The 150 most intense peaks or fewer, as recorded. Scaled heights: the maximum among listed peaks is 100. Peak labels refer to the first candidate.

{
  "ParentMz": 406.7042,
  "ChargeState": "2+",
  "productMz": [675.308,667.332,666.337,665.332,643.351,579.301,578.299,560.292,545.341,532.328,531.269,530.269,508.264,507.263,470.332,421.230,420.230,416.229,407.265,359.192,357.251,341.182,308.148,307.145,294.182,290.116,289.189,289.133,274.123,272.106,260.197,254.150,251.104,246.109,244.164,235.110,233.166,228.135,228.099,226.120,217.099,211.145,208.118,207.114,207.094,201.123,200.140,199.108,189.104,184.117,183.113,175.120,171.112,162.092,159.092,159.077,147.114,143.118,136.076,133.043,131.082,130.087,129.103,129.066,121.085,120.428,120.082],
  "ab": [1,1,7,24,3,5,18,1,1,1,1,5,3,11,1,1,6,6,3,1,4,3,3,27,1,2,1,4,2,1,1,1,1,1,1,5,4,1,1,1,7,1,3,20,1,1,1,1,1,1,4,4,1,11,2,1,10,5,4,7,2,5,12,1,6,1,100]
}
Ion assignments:
imm(F) 120.08
y2 307.15
y6 665.33
a2 207.11
y5 578.30
y1-H2O 129.10
y4 507.26
y1 147.11
b2-H2O 217.10
y6 M+1 666.34
imm(C(cam)) 133.04
y3 420.23
imm(F) M+1 121.09
y5 M+1 579.30
y1-NH3 130.09
b2 235.11
y2-H2O 289.13
int. SL-H2O 183.11
y4 M+1 508.26
y2 M+1 308.15
a2 M+1 208.12
int. LC[Carbamidomethyl] 274.12
y2-NH3 290.12
int. SA-CO 131.08
int. SAS 246.11
int. SL 201.12
int. SASL 359.19
int. SA 159.08
int. SAS-H2O 228.10
y5-H2O 560.29
y3 M+1 421.23
int. SL-H2O M+1 184.12
Top hit: FSASLC[Carbamidomethyl]K, secure
Modifications: carbamidomethylation on C6 | Chemical formula: C35H57N9O11S | Theoretical neutral mass: 811.3898 Da | Error: +4.9 ppm | Bonds covered: 6 of 6 | Precursor neutral mass: 811.394 Da | Residues whose order the peaks leave open: none

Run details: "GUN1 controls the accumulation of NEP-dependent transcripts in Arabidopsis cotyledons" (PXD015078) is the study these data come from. Source organism: Arabidopsis thaliana. Experimental condition: strain: Col-0; genotype: wild type; material: seedlings (cotyledons); treatment: lincomycin; time: 6 days after sowing; extract: soluble protein fraction. Proteins were cut into peptides with trypsin. Instrument used: Q Exactive.